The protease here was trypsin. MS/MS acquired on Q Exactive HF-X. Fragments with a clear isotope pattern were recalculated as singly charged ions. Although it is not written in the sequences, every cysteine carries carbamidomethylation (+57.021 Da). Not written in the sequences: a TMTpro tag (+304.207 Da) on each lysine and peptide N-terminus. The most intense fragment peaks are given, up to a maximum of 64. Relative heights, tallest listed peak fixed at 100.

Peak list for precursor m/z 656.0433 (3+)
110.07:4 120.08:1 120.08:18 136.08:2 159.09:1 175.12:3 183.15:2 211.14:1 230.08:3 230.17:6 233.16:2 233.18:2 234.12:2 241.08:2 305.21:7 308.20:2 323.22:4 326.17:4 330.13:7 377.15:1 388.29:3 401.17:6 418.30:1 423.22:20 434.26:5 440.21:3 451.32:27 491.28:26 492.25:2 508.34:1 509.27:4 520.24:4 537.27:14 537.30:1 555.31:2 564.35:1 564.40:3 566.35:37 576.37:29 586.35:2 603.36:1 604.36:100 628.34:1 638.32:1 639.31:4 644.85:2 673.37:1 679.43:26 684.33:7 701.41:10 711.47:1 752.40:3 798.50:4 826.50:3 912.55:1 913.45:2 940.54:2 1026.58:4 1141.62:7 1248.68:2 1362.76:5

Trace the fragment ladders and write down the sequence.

The 3+ precursor ion, m/z 656.0433, has neutral mass 1965.108 Da.

Take water plus a proton (19.018) as the start and read the y series from the C-terminus:
y1 451.32: +432.30 = K(+304.21)
y2 566.35: +115.03 = D
y3 679.43: +113.08 = L/I
y4 826.50: +147.07 = F
y5 940.54: +114.04 = N
y? 1362.76: +422.22 = a gap (residues unknown)
Subtract the last y ion from the whole peptide (MH+): 603.36 = a gap consistent with L/I + W, after taking off the terminal +304.21

Beginning at a proton (1.007), read the b ions from the N-terminus:
b1 434.26: +433.25 = E with the terminal +304.21
b2 491.28: +57.02 = G
b3 604.36: +113.08 = L/I
b4 701.41: +97.05 = P
b? 1026.58: +325.17 = a gap (residues unknown)

The steps fix EGLP[325.17]NFLDK, where a mass stands for residues that they leave open. L = Leu or Ile.

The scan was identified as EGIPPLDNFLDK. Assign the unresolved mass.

325.17 = PLD (calculated 325.164)
Calculated mass 1965.107 Da; observed 1965.108 Da.

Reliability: 99%
Fragment assignments:
y1+ 451.32
y2+ 566.35
y3+ 679.43
y4+ 826.50
y5+ 940.54
y9+ 1362.76
b1+ 434.26
b2+ 491.28
b3+ 604.36
b4+ 701.41
b7+ 1026.58
y8-NH3+ 1248.68
y9-NH3++ 673.37
b3-H2O+ 586.35
a3+ 576.37
int. IP-CO 183.15
int. IP 211.14
int. DN 230.08
int. IPP 308.20
int. PLD 326.17
int. DNF 377.15
int. PPLD 423.22
int. PLDN 440.21
int. PPLDN 537.27
int. PPLDNF 684.33
immonium F 120.08
cleaved tag 305.21